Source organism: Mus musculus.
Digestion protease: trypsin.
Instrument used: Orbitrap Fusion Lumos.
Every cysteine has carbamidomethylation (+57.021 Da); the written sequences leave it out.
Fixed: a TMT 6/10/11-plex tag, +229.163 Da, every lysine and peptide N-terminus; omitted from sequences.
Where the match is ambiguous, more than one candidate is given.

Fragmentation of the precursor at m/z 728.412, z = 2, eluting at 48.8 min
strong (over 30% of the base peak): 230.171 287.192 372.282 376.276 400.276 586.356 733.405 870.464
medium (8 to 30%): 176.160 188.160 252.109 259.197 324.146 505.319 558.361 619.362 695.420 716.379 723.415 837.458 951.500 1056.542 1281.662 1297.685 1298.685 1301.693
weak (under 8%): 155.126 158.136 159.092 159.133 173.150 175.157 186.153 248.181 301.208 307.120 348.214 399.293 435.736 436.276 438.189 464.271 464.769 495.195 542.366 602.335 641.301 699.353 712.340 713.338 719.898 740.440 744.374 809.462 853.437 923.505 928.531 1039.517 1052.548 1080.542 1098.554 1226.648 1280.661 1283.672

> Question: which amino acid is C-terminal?
Lysine, i.e. K.

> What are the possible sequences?
GIWHNNEK (prob. 0.99)

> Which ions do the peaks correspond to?
230.171: cleaved tag, 400.276: b2, 372.282: a2, 287.192: b1, 733.405: y4, 586.356: b3, 870.464: y5, 376.276: y1, 558.361: a3, 723.415: b4, 619.362: y3, 695.420: a4, 837.458: b5, 505.319: y2, 1056.542: y6, 259.197: a1, 716.379: y4-NH3, 324.146: internal WH, 252.109: internal HN, 951.500: b6, 1080.542: b7, 435.736: y5²⁺, 853.437: y5-NH3, 719.898: prec-NH3²⁺, 495.195: internal HNNE, 159.092: Imm-W, 1052.548: a7, 809.462: a5, 438.189: internal WHN, 602.335: y3-NH3, 1039.517: y6-NH3, 923.505: a6

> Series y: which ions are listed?
y1, y2, y3, y4, y5 and y6.

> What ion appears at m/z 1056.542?
What appears at m/z 1056.542 is y6, namely the last 6 residues (WHNNEK), charge 1+.